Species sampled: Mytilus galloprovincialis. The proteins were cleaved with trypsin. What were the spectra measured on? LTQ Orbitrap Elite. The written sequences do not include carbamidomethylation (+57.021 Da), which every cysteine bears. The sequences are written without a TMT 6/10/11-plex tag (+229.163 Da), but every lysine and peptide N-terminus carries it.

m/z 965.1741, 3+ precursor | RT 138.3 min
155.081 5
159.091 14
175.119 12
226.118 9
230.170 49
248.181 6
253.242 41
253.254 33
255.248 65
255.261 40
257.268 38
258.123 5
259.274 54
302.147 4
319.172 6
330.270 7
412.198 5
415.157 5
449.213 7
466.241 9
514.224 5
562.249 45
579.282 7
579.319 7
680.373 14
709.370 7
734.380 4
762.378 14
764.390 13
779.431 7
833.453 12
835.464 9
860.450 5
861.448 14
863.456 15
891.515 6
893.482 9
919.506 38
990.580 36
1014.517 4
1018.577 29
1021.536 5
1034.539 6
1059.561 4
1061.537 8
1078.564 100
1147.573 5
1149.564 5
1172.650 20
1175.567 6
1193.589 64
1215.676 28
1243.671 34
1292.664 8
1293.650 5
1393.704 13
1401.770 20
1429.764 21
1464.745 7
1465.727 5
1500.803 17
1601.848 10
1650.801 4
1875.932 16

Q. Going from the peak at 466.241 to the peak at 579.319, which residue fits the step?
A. The interval measures 113.078 and matches leucine or isoleucine (L/I), residue mass 113.084.

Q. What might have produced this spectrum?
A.
1. GCDKVPGAWATVN[Deamidated]GQNVTLFGSR | 99%

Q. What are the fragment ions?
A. 175.119: y1, 319.172: y3, 466.241: y4, 579.319: y5, 680.373: y6, 893.482: y8, 1021.536: y9, 1078.564: y10, 1193.589: y11, 1292.664: y12, 1393.704: y13, 1464.745: y14, 1875.932: y18, 562.249: b3, 919.506: b4, 1018.577: b5, 1172.650: b7, 1429.764: b9, 1500.803: b10, 1601.848: b11, 302.147: y3-NH3, 449.213: y4-NH3, 1061.537: y10-NH3, 891.515: a4, 990.580: a5, 1401.770: a9, 155.081: int(PG), 226.118: int(PGA), 258.123: int(AW), 412.198: int(PGAW), 415.157: int(N[Deamidated]GQN), 159.091: imm. W, 230.170: tag ion